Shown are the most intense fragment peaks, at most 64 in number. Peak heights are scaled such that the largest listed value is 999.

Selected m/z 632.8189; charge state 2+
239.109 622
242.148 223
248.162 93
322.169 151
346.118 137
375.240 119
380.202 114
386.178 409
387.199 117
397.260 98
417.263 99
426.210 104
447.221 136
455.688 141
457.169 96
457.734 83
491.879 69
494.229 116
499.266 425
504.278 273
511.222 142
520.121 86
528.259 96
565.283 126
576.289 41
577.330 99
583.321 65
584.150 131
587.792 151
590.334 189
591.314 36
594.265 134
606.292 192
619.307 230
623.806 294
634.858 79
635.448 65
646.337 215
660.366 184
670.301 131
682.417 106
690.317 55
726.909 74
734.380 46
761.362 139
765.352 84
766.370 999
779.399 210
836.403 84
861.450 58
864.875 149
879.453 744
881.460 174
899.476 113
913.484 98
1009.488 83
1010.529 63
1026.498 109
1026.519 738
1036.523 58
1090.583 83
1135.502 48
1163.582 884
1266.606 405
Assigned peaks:
375.240 y3+
504.278 y4+
619.307 y5+
766.370 y6+
879.453 y7+
1026.519 y8+
1163.582 y9+
239.109 b2+
386.178 b3+
499.266 b4+
646.337 b5+
761.362 b6+
861.450 y7-H2O+
1009.488 y8-NH3+
623.806 prec-H2O++
Proposed peptide: THFLFDETVR, fairly high; or THFIFDETVR, very low
Elemental formula: C58H85N15O17 | Intensity explained: 52% | Cleavages seen: 7 of 9 | Order taken from the database: T8-R10

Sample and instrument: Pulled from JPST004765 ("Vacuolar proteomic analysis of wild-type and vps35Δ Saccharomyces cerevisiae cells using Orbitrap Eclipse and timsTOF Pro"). The analysed material came from Saccharomyces cerevisiae. Label-free proteomics of vacuoles isolated from wild-type and vps35Δ (retromer-deficient) Saccharomyces cerevisiae BY4741 cells harvested at stationary phase. The aim is to identify retromer cargoes that accumulate on vacuoles when retromer fails and that promote vacuolar membrane curvature linked to lipid droplet degradation. Vacuoles isolated from stationary-phase yeast cells; label-free LC-MS/MS acquired on Orbitrap Eclipse and timsTOF Pro for cross-validation. The sample: strain: BY4741; material: isolated vacuoles; genotype: wild type; time: stationary phase. Cleaved with trypsin.